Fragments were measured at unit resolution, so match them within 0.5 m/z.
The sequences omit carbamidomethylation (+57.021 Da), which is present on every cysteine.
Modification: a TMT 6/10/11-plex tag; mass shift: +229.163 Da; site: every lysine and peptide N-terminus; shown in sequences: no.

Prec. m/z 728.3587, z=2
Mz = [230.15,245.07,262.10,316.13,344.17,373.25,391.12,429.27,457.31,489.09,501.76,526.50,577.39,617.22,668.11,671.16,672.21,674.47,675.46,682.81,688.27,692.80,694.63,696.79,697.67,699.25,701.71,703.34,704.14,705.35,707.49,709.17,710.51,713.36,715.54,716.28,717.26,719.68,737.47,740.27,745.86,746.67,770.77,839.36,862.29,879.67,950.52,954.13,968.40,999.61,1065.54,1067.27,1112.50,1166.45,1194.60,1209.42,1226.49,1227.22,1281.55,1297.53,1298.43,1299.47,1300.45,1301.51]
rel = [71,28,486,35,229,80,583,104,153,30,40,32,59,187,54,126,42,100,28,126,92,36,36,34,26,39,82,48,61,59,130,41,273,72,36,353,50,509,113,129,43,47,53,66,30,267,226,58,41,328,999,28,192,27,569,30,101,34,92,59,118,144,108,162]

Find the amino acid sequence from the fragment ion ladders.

A neutral mass of 1454.703 Da follows from the precursor at m/z 728.3587 with charge 2+.

y series, read from the C-terminus, beginning at water plus a proton (19.018):
y2 262.10: +243.08 = a gap that may be D + Q, or E + N, or G + W, or R + S (this step gives no order)
y3 391.12: +129.02 = E
y? 577.39: +186.27 = a gap that may be W, or A + D, or E + G, or S + V (this step gives no order)
y? 740.27: +162.88 = Y
y? 839.36: +99.09 = V
y? 999.61: +160.25 = C(+57.02)
y? 1112.50: +112.89 = L/I
Intact peptide (MH+) less the final y ion: 343.21 = N with the terminal +229.16

b ladder from the N-terminus, baseline proton = 1.007:
b1 344.17: +343.16 = N with the terminal +229.16
b2 457.31: +113.14 = L/I
b3 617.22: +159.91 = C(+57.02)
b4 716.28: +99.06 = V
b6 950.52: +234.24 = a gap that may be A + Y, or F + S, or H + P, or M(+15.99) + S (this step gives no order)
b7 1065.54: +115.02 = D
b8 1194.60: +129.06 = E
b9 1281.55: +86.95 = S
How far from the last b ion to MH+ minus water? 156.15 = R

The complement of y 577.39 lies 71.19 from b 950.52: A

Result: NICVYADESR, 1454.703 Da (calculated). The masses do not tell L from I, so that choice is not read from the ladders.

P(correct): 0.99
Peak identities: 245.07: y2-17, 262.10: y2, 316.13: a1, 344.17: b1, 373.25: y3-18, 391.12: y3, 429.27: a2, 457.31: b2, 489.09: y4-17, 577.39: y5, 617.22: b3, 699.25: b4-17, 716.28: b4, 717.26: b4+i, 719.68: precursor-18(2+), 740.27: y6, 839.36: y7, 950.52: b6, 999.61: y8, 1065.54: b7, 1112.50: y9, 1194.60: b8, 1281.55: b9